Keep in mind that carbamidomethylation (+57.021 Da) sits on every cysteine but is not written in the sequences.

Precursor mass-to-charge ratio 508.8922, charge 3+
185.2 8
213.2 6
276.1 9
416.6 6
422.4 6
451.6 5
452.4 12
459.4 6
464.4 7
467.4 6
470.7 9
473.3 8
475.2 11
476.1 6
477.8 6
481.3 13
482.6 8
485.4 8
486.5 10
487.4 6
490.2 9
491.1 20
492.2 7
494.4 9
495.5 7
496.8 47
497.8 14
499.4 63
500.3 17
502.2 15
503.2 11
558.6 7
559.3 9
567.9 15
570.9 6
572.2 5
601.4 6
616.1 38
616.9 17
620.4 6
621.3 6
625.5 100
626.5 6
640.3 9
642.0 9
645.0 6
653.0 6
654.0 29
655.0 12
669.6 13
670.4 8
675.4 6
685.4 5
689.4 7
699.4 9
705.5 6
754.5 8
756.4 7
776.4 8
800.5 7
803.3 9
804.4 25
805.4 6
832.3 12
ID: DCDETKSWINEK
Confidence in the match: secure
Error: -1.0 ppm
Share of listed intensity explained: 23%
Backbone bonds with an ion: 5 of 11
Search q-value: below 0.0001
From protein: Spectrin alpha chain (CGI_10025721, K1R401)
Position in protein: 594-605
Precursor neutral mass: 1523.655 Da
Fragment ions:
689.4,y5
776.4,y6
567.9,y9^2
705.5,y11^2
470.7,y11^3
621.3,b5
494.4,y8-18^2
502.2,b4-18
276.1,y2 or b2
625.5,y10^2 or b10^2

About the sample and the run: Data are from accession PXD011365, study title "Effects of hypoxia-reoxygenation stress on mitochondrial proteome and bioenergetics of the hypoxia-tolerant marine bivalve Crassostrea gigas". The sample comes from Magallana gigas. enzyme=trypsin. Expect fragment mass errors of up to 0.5 m/z.